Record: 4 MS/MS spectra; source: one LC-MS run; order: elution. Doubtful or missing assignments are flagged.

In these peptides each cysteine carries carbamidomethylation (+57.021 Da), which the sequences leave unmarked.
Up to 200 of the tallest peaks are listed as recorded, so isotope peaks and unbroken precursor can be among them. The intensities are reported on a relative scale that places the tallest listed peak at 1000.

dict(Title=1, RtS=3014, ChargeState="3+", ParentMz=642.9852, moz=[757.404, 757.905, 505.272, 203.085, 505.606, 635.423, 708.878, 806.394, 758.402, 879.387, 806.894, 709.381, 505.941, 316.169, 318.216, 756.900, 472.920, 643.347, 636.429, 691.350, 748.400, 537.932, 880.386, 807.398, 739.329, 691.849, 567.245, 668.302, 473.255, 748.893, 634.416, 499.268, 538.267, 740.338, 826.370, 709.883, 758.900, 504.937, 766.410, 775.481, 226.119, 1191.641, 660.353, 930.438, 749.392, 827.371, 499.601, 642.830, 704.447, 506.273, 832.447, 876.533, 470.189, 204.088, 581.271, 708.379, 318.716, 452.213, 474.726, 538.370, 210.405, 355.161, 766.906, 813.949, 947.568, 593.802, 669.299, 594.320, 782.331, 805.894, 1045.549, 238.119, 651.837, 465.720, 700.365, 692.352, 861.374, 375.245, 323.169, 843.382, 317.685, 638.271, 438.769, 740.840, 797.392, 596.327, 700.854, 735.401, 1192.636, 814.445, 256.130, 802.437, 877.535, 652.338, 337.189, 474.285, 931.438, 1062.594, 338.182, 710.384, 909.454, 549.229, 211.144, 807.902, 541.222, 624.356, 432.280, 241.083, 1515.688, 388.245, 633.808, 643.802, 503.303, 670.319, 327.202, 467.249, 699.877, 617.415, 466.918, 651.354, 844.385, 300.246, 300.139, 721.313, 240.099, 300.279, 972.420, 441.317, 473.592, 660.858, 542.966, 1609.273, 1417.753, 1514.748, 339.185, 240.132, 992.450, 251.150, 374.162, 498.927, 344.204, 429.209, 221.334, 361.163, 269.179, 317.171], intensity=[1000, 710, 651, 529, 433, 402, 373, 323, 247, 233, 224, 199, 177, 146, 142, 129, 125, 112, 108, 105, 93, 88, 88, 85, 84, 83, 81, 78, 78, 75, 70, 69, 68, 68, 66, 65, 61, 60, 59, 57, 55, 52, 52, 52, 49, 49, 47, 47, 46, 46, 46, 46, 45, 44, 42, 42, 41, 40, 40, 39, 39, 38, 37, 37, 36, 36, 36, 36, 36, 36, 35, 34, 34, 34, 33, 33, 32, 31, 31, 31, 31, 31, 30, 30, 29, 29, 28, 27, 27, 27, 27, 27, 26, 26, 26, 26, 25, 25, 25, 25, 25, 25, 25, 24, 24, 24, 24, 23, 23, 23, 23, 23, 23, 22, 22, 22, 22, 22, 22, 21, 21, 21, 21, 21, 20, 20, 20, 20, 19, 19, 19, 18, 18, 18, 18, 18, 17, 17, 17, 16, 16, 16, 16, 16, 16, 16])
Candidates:
- MALPPQEDATAS(ph)PPR(+6)QK(+4) (almost certain, 99%)
Bonds covered: 6 of 16
Fragment annotation: 203.085 b2; 204.088 b2 M+1; 211.144 int LP; 226.119 int PQ; 316.169 b3; 317.171 b3 M+1; 318.216 y5 2+; 318.716 y5 2+ M+1; 323.169 int PPQ; 355.161 int PQE; 388.245 y7-H3PO4 2+; 438.769 y8-H3PO4 2+; 441.317 y3; 452.213 int PPQE; 470.189 int PQED; 474.285 y9-H3PO4 2+; 537.932 y14 3+; 538.267 y14 3+ M+1; 538.370 y4; 567.245 int PPQED; 596.327 y11-H3PO4 2+; 635.423 y5; 636.429 y5 M+1; 660.353 y12-H3PO4 2+; 660.858 y12-H3PO4 2+ M+1; 704.447 y6-H3PO4; 708.878 y13-H3PO4 2+; 709.381 y13-H3PO4 2+ M+1; 709.883 y13-H3PO4 2+ M+2; 710.384 y13-H3PO4 2+ M+3; 757.404 y14-H3PO4 2+; 757.905 y14-H3PO4 2+ M+1; 758.402 y14-H3PO4 2+ M+2; 758.900 y14-H3PO4 2+ M+3; 775.481 y7-H3PO4; 797.392 y14-H2O 2+; 806.394 y14 2+; 806.894 y14 2+ M+1; 807.398 y14 2+ M+2; 807.902 y14 2+ M+3; 813.949 y15-H3PO4 2+; 814.445 y15-H3PO4 2+ M+1; 876.533 y8-H3PO4; 877.535 y8-H3PO4 M+1; 947.568 y9-H3PO4; 1045.549 y9; 1062.594 y10-H3PO4; 1191.641 y11-H3PO4; 1192.636 y11-H3PO4 M+1

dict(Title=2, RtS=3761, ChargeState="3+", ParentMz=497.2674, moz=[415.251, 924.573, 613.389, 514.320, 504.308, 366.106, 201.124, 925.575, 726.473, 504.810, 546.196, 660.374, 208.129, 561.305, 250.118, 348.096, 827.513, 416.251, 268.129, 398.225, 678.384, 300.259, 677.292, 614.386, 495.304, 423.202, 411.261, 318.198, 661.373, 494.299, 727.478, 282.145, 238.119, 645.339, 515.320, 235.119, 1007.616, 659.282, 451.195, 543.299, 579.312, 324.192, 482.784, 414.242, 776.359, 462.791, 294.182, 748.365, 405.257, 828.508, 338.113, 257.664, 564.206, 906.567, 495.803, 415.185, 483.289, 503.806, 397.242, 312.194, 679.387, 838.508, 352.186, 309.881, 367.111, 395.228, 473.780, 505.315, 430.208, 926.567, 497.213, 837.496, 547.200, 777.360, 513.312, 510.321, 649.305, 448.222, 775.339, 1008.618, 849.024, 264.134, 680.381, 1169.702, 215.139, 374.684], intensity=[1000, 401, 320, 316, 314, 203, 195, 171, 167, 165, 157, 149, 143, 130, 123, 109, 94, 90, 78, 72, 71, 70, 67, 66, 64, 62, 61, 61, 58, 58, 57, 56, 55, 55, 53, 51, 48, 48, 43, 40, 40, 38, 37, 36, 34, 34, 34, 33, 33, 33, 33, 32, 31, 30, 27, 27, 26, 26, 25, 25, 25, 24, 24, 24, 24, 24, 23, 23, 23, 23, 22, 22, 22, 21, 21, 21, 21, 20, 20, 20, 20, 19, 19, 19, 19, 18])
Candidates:
- TVPST(ph)PTLVVPHR(+6) (highly likely, 90%)
- TVPS(ph)TPTLVVPHR(+6) (less likely, 10%)
Localization is not certain.
Bonds covered: 8 of 12
Fragment annotation, taking the likeliest candidate: 201.124 b2; 208.129 y3 2+; 215.139 int TL; 235.119 int PH; 257.664 y4 2+; 294.182 int PTL-H2O; 312.194 int PTL; 318.198 y2; 348.096 int PST(ph)-H2O; 366.106 int PST(ph); 367.111 int PST(ph) M+1; 397.242 y3-H2O; 398.225 y3-NH3; 405.257 y7-H2O 2+; 411.261 int PTLV; 415.251 y3; 416.251 y3 M+1; 462.791 y8 2+; 504.308 y9-H3PO4 2+; 504.810 y9-H3PO4 2+ M+1; 505.315 y9-H3PO4 2+ M+2; 514.320 y4; 515.320 y4 M+1; 564.206 int PST(ph)PT; 613.389 y5; 645.339 y11 2+; 677.292 int PST(ph)PTL; 726.473 y6; 727.478 y6 M+1; 827.513 y7; 906.567 y8-H2O; 924.573 y8; 925.575 y8 M+1; 1007.616 y9-H3PO4; 1008.618 y9-H3PO4 M+1

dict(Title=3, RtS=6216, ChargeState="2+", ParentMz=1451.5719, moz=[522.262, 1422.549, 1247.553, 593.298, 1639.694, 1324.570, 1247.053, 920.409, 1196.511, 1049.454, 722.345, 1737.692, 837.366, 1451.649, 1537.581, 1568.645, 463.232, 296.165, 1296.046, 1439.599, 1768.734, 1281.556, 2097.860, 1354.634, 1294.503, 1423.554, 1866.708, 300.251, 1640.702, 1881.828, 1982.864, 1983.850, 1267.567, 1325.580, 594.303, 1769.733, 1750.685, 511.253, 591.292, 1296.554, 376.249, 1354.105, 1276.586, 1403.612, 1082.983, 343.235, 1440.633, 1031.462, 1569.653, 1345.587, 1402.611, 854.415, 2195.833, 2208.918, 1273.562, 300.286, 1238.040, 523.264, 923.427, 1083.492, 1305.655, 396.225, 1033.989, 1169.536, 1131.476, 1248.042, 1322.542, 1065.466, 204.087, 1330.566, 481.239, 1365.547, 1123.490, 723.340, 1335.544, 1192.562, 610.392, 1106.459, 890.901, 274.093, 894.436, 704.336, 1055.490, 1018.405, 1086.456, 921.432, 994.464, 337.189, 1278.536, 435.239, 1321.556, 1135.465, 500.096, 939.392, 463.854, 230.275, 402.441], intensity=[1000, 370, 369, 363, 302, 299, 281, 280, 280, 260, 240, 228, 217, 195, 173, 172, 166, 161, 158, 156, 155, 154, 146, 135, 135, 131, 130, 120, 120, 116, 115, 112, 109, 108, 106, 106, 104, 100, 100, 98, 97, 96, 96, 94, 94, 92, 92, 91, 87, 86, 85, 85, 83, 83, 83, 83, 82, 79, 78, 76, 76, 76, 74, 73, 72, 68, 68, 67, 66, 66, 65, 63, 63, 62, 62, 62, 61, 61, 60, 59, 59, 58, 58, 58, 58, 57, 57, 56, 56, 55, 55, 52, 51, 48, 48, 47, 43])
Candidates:
- GSS(ph)PGIQDTLEAEDGAFET(ph)DEAPEDR(+6) (highly likely, 85%)
- GS(ph)SPGIQDTLEAEDGAFET(ph)DEAPEDR(+6) (less likely, 10%)
Localization is not certain.
Bonds covered: 13 of 25
Fragment annotation, taking the likeliest candidate: 296.165 y2; 396.225 int PGIQ; 481.239 b6-H3PO4; 511.253 int PGIQD; 522.262 y4; 523.264 y4 M+1; 593.298 y5; 594.303 y5 M+1; 704.336 y6-H2O; 722.345 y6; 837.366 y7; 920.409 y8-H3PO4; 1018.405 b10-H2O; 1049.454 y9-H3PO4; 1196.511 y10-H3PO4; 1247.053 y23-H3PO4 2+; 1247.553 y23-H3PO4 2+ M+1; 1267.567 b13-H3PO4; 1294.503 y10; 1296.046 y23 2+; 1296.554 y23 2+ M+1; 1324.570 y12-H3PO4; 1325.580 y12-H3PO4 M+1; 1330.566 y24-H3PO4 2+; 1365.547 b13; 1422.549 y12; 1423.554 y12 M+1; 1439.599 y13-H3PO4; 1537.581 b15; 1568.645 y14-H3PO4; 1569.653 y14-H3PO4 M+1; 1639.694 y15-H3PO4; 1640.702 y15-H3PO4 M+1; 1737.692 y15; 1768.734 y16-H3PO4; 1769.733 y16-H3PO4 M+1; 1866.708 y16; 1881.828 y17-H3PO4; 1982.864 y18-H3PO4; 2097.860 y19-H3PO4; 2195.833 y19

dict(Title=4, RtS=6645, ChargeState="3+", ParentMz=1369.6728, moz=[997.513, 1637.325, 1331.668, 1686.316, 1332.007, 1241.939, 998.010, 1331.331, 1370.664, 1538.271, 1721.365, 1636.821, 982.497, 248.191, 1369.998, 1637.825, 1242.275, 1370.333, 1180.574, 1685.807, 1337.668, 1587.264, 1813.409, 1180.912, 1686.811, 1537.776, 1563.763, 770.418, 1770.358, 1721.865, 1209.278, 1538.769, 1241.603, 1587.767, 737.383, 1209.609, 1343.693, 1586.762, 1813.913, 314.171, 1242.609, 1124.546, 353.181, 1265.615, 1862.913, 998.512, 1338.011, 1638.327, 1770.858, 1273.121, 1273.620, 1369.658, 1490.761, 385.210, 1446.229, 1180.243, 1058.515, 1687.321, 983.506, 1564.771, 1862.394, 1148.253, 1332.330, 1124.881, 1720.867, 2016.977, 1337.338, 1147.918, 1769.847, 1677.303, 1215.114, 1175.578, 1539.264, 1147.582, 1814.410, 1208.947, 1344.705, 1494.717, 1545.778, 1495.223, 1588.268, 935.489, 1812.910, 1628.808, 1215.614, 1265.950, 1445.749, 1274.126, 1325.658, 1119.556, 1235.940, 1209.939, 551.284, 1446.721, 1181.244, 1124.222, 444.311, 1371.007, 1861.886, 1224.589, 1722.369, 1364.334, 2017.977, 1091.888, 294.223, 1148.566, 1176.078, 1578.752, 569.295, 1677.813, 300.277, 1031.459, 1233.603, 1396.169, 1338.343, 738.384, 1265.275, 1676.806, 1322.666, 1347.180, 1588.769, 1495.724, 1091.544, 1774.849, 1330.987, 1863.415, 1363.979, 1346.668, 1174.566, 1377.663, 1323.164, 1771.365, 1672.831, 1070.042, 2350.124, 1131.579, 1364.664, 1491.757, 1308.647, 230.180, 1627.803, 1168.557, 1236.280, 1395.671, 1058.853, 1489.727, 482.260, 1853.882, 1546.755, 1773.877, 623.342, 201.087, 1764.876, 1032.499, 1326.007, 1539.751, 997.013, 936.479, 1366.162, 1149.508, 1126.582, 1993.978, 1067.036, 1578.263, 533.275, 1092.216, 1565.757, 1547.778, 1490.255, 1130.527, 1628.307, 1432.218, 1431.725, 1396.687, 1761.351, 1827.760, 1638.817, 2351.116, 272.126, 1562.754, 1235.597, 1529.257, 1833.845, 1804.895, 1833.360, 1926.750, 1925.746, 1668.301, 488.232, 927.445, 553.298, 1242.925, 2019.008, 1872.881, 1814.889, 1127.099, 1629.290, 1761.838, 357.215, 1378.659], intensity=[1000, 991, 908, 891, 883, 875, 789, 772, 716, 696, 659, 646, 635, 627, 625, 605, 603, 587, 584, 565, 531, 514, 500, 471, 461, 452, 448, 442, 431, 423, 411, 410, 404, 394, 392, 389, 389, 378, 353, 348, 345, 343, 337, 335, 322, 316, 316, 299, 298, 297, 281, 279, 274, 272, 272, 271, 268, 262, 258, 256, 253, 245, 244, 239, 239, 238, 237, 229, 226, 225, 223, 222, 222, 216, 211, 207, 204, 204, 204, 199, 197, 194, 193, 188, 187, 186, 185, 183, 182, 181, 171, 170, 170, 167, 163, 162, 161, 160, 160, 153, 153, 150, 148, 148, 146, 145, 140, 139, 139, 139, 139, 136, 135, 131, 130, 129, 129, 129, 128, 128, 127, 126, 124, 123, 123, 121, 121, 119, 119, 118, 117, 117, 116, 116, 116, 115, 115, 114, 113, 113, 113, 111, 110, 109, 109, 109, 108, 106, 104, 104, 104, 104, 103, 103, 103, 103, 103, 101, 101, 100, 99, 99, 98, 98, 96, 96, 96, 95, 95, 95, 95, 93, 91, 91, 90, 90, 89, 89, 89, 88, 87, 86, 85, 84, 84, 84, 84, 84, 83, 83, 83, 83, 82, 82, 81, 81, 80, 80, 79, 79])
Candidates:
- LAEAPSPAPTPSPTPVEDLGPQTSTSPGR(+6)LS(ph)PDFAEELR(+6) (about even, 60%)
- LAEAPSPAPTPSPTPVEDLGPQTSTS(ph)PGR(+6)LSPDFAEELR(+6) (less likely, 20%)
Localization is not certain.
Fragment annotation, taking the likeliest candidate: 201.087 int AE; 272.126 int AEA; 294.223 y2; 314.171 b3; 353.181 int APSP; 357.215 a4; 385.210 b4; 482.260 b5; 551.284 b6-H2O; 569.295 b6; 623.342 y5; 737.383 b8; 738.384 b8 M+1; 770.418 y6; 927.445 y16 2+; 935.489 b10; 982.497 y8; 983.506 y8 M+1; 1070.042 y20-H3PO4 2+; 1119.556 b12; 1126.582 y21-H3PO4 2+; 1149.508 y9; 1175.578 y21 2+; 1176.078 y21 2+ M+1; 1224.589 y22-NH3 2+; 1265.275 y36 3+; 1265.615 y36 3+ M+1; 1265.950 y36 3+ M+2; 1346.668 y25-H3PO4 2+; 1347.180 y25-H3PO4 2+ M+1; 1363.979 precursor-NH3 3+; 1395.671 y25 2+; 1396.169 y25 2+ M+1; 1445.749 y27-H3PO4 2+; 1494.717 y27 2+; 1495.223 y27 2+ M+1; 1495.724 y27 2+ M+2; 1529.257 y28-H2O 2+; 1537.776 y29-H3PO4 2+; 1538.271 y29-H3PO4 2+ M+1; 1538.769 y29-H3PO4 2+ M+2; 1539.264 y29-H3PO4 2+ M+3; 1578.263 y29-NH3 2+; 1578.752 y29-NH3 2+ M+1; 1586.762 y29 2+; 1587.264 y29 2+ M+1; 1587.767 y29 2+ M+2; 1588.268 y29 2+ M+3; 1636.821 y31-H3PO4 2+; 1637.325 y31-H3PO4 2+ M+1; 1637.825 y31-H3PO4 2+ M+2; 1638.327 y31-H3PO4 2+ M+3; 1676.806 y31-H2O 2+; 1677.303 y31-H2O 2+ M+1; 1677.813 y31-H2O 2+ M+2; 1685.807 y31 2+; 1686.316 y31 2+ M+1; 1686.811 y31 2+ M+2; 1687.321 y31 2+ M+3; 1720.867 y33-H3PO4 2+; 1721.365 y32 2+; 1721.865 y32 2+ M+1; 1722.369 y32 2+ M+2; 1761.351 y33-NH3 2+; 1761.838 y33-NH3 2+ M+1; 1769.847 y33 2+; 1770.358 y33 2+ M+1; 1770.858 y33 2+ M+2; 1771.365 y33 2+ M+3; 1804.895 y34-NH3 2+; 1812.910 y35-H3PO4 2+; 1813.409 y34 2+; 1813.913 y34 2+ M+1; 1814.410 y34 2+ M+2; 1853.882 y16; 1861.886 y35 2+; 1862.394 y35 2+ M+1; 2350.124 y21; 2351.116 y21 M+1

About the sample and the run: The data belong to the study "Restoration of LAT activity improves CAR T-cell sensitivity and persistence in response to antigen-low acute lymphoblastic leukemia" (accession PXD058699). Sample origin: Homo sapiens. Sample details: strain: Jurkat (CD22BBz CAR clone) co-incubated with NALM6; material: cells; time: 15 min co-incubation; extract: phosphopeptides (TiO2 and Fe-NTA enrichment); fraction: high pH fraction 5. Proteins were cut into peptides with trypsin. Measured on Q Exactive HF-X (HCD).